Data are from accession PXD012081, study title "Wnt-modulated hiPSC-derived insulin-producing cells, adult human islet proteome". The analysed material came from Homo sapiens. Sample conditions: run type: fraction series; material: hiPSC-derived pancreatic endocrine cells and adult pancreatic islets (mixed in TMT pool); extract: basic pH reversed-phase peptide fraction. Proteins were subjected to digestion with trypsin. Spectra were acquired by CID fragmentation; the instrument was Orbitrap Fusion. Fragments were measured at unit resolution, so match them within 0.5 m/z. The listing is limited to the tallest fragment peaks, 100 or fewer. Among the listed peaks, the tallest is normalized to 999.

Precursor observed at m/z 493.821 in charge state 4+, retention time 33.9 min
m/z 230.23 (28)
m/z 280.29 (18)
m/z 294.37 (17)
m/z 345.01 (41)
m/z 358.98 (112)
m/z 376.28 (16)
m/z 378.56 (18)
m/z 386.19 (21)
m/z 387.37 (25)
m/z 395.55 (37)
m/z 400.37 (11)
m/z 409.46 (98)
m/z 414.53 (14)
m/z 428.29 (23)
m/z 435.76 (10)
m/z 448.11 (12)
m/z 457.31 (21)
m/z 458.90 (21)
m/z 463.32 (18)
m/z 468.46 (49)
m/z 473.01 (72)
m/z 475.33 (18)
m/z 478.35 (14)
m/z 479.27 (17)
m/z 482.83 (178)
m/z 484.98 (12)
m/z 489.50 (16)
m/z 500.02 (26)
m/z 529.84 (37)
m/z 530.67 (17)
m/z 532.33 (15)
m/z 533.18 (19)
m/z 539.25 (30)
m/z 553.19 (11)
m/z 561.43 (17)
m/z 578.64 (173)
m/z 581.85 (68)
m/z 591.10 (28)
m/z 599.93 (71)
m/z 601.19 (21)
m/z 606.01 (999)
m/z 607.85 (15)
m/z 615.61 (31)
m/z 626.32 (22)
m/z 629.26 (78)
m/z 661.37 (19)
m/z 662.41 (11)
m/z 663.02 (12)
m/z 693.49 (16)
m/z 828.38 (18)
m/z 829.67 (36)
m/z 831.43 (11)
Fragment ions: b2^2 = 358.98 | b3^2 = 409.46 | y5^2 = 529.84 | y6^2 = 578.64
Peptide call: (tmt)-K(tmt)ETPPK(tmt)EVK(tmt), probability 0.98
PTMs: a TMT 6/10/11-plex tag on the N-terminus, a TMT 6/10/11-plex tag on K1, a TMT 6/10/11-plex tag on K6 and a TMT 6/10/11-plex tag on K9; Formula: C79[13C]16H162N16[15N]4O23; Calculated monoisotopic mass: 1971.2540 Da; Matched intensity: 15%; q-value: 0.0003; Protein: Microtubule-associated protein 1B (MAP1B, P46821); Position in protein: 702-710; Neutral mass: 1971.255 Da